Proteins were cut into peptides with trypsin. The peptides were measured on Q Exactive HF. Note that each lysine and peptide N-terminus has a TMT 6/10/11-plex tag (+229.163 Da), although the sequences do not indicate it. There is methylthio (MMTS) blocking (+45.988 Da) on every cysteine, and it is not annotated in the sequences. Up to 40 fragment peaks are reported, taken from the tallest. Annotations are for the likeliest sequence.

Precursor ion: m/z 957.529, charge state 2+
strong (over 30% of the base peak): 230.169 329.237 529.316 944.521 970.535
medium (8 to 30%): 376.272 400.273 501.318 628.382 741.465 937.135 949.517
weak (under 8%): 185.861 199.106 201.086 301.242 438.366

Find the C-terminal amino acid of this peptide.
K, that is, lysine.

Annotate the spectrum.
y1 at 376.27 | y6 at 944.52 | b1 at 329.24 | b2 at 400.27 | b3 at 529.32 | b4 at 628.38 | b5 at 741.47 | b7 at 970.54 | a1 at 301.24 | a3 at 501.32 | int. AE at 201.09 | cleaved tag at 230.17

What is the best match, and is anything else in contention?
  VAEVLNDPENVEK, 0.99

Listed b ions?
b1, b2, b3, b4, b5 and b7.